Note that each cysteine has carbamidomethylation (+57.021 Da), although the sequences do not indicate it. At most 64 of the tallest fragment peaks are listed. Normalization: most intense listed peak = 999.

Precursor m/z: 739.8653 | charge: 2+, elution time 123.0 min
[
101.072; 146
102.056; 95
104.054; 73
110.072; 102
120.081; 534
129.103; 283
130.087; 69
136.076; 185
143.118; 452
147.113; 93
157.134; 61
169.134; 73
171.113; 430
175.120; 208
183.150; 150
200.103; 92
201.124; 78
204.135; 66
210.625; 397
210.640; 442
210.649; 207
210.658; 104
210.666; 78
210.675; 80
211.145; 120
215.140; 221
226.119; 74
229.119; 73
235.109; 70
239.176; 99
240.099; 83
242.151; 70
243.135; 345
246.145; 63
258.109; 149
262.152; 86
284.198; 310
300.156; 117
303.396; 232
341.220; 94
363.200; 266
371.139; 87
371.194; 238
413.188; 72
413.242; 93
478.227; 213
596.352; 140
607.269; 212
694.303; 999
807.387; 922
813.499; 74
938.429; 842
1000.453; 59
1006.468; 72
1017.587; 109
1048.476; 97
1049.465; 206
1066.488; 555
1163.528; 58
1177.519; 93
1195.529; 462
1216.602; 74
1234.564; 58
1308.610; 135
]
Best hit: GILEQMLSEDTSR
Match confidence: very high, 99%
Elemental formula: C60H103N17O24S
Calculated monoisotopic mass: 1477.7083 Da
Share of listed intensity explained: 62%
Backbone bonds with an ion: 11 of 12
Protein: LP04613p (Dmel\CG10877, Q9VDL4)
Protein positions: 332-344
Cleavage: one end was not made by the enzyme
Fragment annotation: y1 (175.120), y2 (262.152), y3 (363.200), y4 (478.227), y5 (607.269), y6 (694.303), y7 (807.387), y8 (938.429), y9 (1066.488), y10 (1195.529), y11 (1308.610), b2 (171.113), b3 (284.198), b4 (413.242), y9-H2O (1048.476), y9-NH3 (1049.465), y10-H2O (1177.519), a2 (143.118), internal LS (201.124), internal LE-CO (215.140), internal EQ-H2O (240.099), internal LE (243.135), internal EQ (258.109), internal LEQ (371.194), Imm-Q (101.072), Imm-E (102.056), Imm-M (104.054)

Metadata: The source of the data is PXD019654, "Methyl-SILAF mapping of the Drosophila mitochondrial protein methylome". Biological source: Drosophila melanogaster. Cleavage enzyme: trypsin. Fragmented by HCD.